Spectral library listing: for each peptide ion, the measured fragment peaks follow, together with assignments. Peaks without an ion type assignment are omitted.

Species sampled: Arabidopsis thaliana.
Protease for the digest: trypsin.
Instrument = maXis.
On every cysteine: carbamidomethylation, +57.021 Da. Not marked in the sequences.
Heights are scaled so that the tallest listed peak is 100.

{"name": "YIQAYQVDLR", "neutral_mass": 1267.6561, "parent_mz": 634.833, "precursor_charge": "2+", "x": [864.456, 992.514, 288.200, 793.419, 249.159, 502.296, 405.211, 975.498, 630.355, 343.158, 403.230, 277.153, 363.164, 974.508], "i": [100, 97, 78, 67, 44, 26, 22, 22, 19, 17, 17, 16, 15, 12], "ann": ["y7", "y8", "y2", "y6", "a2", "y4", "b3", "y8-17", "y5", "internal QVD", "y3", "b2", "internal QAY", "y8-18"]}
Certainty: 0.99

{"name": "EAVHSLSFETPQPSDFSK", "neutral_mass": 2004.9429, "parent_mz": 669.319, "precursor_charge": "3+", "x": [680.324, 905.434, 453.221, 1000.471, 982.466, 1101.522, 724.355, 1083.504, 791.355, 853.416, 662.312, 871.430, 706.351, 808.379, 1006.483, 619.319, 583.275, 503.745, 637.328, 524.242, 444.709, 551.265, 1073.524], "i": [100, 62, 47, 39, 35, 25, 22, 19, 18, 15, 13, 13, 12, 11, 10, 9, 9, 9, 9, 8, 8, 7, 7], "ann": ["y6", "y8", "y8^2", "b9", "b9-18", "b10", "b7", "b10-18", "y7-17", "b8-18", "y6-18", "b8", "b7-18", "y7", "y9", "b6-18", "y5", "y9^2", "b6", "b5", "y8-17^2", "b10^2", "a10"]}
Certainty: 0.99

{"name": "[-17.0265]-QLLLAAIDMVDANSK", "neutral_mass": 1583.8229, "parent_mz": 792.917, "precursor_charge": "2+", "x": [879.391, 1063.511, 992.467, 338.207, 451.289, 764.353, 593.363, 1134.542, 522.334, 672.355, 952.506], "i": [100, 89, 82, 76, 72, 57, 55, 53, 33, 15, 14], "ann": ["y8", "y10", "y9", "b3", "b4", "y7", "b6", "y11", "b5", "y13-17^2", "b9"]}
Certainty: 0.99